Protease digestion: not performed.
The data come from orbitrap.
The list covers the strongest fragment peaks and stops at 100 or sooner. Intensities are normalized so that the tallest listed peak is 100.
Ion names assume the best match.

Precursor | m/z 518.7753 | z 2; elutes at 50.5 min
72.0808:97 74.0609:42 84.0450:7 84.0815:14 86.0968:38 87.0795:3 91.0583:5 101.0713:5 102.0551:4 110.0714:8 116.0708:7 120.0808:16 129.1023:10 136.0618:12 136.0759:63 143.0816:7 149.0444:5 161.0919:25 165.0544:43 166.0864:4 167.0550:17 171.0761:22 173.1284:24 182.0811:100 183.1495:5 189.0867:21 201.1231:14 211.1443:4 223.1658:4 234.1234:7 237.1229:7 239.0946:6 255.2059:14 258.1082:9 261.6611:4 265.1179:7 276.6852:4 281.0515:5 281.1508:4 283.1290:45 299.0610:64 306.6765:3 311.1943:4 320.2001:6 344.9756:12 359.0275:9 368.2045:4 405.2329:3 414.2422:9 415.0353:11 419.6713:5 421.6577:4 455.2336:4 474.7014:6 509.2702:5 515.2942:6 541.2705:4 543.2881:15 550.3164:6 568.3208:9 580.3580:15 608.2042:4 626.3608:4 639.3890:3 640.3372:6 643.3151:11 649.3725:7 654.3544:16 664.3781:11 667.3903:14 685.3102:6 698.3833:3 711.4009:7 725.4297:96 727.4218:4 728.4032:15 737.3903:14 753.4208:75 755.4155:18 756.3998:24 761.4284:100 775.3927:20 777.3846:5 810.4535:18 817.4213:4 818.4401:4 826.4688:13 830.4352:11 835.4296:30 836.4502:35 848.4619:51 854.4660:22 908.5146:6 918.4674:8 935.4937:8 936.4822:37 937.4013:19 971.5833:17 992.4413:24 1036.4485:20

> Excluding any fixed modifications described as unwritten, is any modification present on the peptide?
No, there is none to report.

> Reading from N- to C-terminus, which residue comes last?
Y = tyrosine.

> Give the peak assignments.
182.08 -> y1 +Y, 281.15 -> y2 +V, 664.38 -> y5 +NRL, 761.43 -> y6 +P, 848.46 -> y7 +S, 935.49 -> y8 +S, 189.09 -> b2 +TS, 643.32 -> b6, 756.40 -> b7 +L, 918.47 -> y8-NH3, 171.08 -> b2-H2O, 258.11 -> b3-H2O, 74.06 -> a1, 161.09 -> a2, 728.40 -> a7, 368.20 -> int. PNR, 455.23 -> int. SPNR, 580.36 -> int. PNRLV, 72.08 -> immonium V, 86.10 -> immonium L/I, 136.08 -> immonium Y

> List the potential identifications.
TSSPNRLVY [0.99]
Likely also present: VTGREPLTY (2+), giving 201.12 -> b2, 283.13 -> y2, 414.24 -> b4, 543.29 -> b5, 640.34 -> b6, 753.42 -> b7, 835.43 -> y7, 936.48 -> y8